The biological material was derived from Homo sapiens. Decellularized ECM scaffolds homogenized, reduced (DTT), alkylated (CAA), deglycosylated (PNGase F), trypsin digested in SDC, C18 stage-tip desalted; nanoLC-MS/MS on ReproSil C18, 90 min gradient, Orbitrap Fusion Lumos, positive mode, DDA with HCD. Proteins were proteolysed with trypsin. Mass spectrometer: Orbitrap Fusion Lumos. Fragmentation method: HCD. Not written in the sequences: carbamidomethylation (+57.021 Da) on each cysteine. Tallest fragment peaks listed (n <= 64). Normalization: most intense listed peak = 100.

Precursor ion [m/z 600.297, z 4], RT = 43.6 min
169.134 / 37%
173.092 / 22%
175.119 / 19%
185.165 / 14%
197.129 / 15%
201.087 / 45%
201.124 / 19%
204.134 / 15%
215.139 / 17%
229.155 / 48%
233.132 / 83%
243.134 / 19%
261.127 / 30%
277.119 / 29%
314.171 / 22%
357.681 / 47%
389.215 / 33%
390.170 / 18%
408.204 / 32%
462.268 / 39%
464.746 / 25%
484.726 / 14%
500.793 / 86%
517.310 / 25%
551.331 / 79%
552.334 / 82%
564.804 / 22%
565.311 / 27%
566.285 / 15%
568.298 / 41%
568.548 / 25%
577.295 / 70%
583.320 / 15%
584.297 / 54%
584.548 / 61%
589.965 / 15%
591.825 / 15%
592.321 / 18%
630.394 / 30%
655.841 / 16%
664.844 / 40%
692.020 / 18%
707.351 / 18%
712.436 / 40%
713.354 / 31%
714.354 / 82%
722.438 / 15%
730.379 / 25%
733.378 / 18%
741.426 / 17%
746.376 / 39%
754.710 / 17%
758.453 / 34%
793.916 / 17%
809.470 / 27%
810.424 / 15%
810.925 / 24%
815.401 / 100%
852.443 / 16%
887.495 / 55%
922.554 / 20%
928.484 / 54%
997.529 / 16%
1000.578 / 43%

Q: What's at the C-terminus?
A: Residue: arginine (R).

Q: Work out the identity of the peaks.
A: 175.119 (y1) | 462.268 (y4) | 577.295 (y5) | 714.354 (y6) | 357.681 (y6++) | 815.401 (y7) | 408.204 (y7++) | 928.484 (y8) | 464.746 (y8++) | 564.804 (y10++) | 664.844 (y12++) | 746.376 (y13++) | 810.424 (y14++) | 713.354 (y18+++) | 261.127 (b2) | 390.170 (b3) | 655.841 (y12-H2O++) | 197.129 (b2-CH4SO) | 568.298 (b5-CH4SO) | 233.132 (a2) | 584.297 (precursor-CH4SO++++) | 565.311 (y10++ 13C) | 584.548 (precursor-CH4SO++++ 13C) | 810.925 (y14++ 13C)

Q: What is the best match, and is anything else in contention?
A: M(+15.99)LEEIM(+15.99)KYEASILTHDSSIR
ID confidence: 99%
Lower-ranked matches: none found

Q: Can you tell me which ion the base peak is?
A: The ion at m/z 815.401 is y7, corresponding to the last 7 residues (THDSSIR), charge 1+.

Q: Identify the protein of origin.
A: Fibrinogen gamma chain (FGG, P02679), residues 115 to 134.

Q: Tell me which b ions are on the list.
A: b2 and b3.